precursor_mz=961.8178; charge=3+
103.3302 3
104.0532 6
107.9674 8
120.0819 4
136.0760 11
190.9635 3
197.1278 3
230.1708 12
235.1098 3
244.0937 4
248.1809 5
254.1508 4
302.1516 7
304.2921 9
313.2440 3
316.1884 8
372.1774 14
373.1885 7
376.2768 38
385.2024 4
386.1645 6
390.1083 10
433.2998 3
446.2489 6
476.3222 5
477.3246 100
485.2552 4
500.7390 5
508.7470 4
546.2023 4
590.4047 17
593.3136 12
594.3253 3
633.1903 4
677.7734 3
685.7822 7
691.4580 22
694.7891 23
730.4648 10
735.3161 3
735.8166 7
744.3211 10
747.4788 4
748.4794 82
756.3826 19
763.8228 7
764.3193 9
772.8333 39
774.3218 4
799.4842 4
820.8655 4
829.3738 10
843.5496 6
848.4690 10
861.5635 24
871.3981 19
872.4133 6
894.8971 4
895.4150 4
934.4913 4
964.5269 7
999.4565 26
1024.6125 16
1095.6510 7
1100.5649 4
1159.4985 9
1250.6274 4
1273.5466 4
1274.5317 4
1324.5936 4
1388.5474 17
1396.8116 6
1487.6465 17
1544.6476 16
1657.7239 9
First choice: [+229.1629]-TDFYDQC[+57.0215]NDVGLMAYLGTITK[+229.1629]
ID confidence: 0.99
Mods: a TMT 6/10/11-plex tag on the N-terminus, carbamidomethylation on C7 and a TMT 6/10/11-plex tag on K21; Elemental formula: C122[13C]8H201N27[15N]2O40S2; Calculated mass: 2882.4236 Da; Error: +2.8 ppm; Share of listed intensity explained: 67%; Bonds covered: 19 of 20; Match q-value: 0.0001; Source protein: COP9 signalosome complex subunit 6 (Cops6, A0ABK0L7E1); Organism: Rattus norvegicus; Precursor neutral mass: 2882.432 Da
Fragment matches: imm(M) 104.0532 | imm(F) 120.0819 | imm(Y) 136.0760 | tag ion 230.1708 | internal AY 235.1098 | internal DQ 244.0937 | internal GLM 302.1516 | internal TIT 316.1884 | internal GLMA 373.1885 | y1 376.2768 | internal C[+57.0215]ND 390.1083 | b2 446.2489 | y2 477.3246 | y3 590.4047 | b3 593.3136 | y4 691.4580 | y5-H2O 730.4648 | y5 748.4794 | b4 756.3826 | y6-H2O 843.5496 | y6 861.5635 | b5 871.3981 | y15-NH3++ 934.4913 | b6 999.4565 | y7 1024.6125 | y8 1095.6510 | b7 1159.4985 | b8 1273.5466 | b9 1388.5474 | y11 1396.8116 | b10 1487.6465 | b11 1544.6476 | b12 1657.7239

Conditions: The biological material was derived from Rattus norvegicus. Experimental condition: material: adenohypophysis; multiplexed conditions: negative control and GnRH (gonadorelin) treated. The sample was digested using trypsin. The fragmentation method was HCD, and the measurements were made on Q Exactive HF.